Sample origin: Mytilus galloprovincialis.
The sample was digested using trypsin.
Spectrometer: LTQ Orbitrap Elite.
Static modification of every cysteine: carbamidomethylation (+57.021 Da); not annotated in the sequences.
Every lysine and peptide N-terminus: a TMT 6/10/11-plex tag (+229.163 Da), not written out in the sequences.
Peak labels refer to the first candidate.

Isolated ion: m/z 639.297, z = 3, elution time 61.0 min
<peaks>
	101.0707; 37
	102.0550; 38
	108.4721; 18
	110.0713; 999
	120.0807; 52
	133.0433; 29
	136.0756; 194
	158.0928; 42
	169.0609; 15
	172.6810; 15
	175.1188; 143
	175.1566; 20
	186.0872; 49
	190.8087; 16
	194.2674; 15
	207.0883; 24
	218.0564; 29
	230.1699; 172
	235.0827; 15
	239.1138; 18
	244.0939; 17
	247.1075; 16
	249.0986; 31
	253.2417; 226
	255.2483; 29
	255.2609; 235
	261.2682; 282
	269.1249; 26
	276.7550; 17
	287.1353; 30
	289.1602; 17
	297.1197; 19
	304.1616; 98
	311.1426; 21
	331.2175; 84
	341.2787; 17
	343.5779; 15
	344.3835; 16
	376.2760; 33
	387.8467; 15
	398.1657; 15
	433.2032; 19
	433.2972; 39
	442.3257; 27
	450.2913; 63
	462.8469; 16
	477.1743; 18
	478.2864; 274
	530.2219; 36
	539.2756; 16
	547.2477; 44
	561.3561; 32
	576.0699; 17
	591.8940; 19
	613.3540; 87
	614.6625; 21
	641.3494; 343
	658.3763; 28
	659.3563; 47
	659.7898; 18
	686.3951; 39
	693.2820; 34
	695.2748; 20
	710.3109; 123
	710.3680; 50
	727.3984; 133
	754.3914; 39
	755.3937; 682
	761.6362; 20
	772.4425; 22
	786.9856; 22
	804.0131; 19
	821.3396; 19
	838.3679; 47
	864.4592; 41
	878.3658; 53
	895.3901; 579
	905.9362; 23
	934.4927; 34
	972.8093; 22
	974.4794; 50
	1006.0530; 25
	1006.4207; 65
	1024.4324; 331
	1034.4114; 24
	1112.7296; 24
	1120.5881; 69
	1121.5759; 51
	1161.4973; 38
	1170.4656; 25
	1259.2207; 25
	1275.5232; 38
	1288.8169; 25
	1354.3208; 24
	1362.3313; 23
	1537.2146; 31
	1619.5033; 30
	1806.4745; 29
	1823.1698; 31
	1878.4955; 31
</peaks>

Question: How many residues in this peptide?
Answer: Residue count: 13.

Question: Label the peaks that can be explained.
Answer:
101.0707  Imm-Q
102.0550  Imm-E
110.0713  Imm-H
120.0807  Imm-F
136.0756  Imm-Y
158.0928  y1-NH3
175.1188  y1
186.0872  internal GQ
230.1699  whole tag
244.0939  internal NE
287.1353  y2-NH3
304.1616  y2
331.2175  b1
433.2032  y3
450.2913  a2
478.2864  b2
530.2219  y4-NH3
547.2477  y4
613.3540  a3
641.3494  b3
693.2820  y5-NH3
710.3109  y5
727.3984  a4
755.3937  b4
821.3396  y6-NH3
838.3679  y6
878.3658  y7-NH3
895.3901  y7
1006.4207  y8-H2O
1024.4324  y8
1161.4973  y9
1275.5232  y10

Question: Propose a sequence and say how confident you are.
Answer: TFYNHEGQYNEER
How sure: near certain, 99%
Lower-ranked matches: none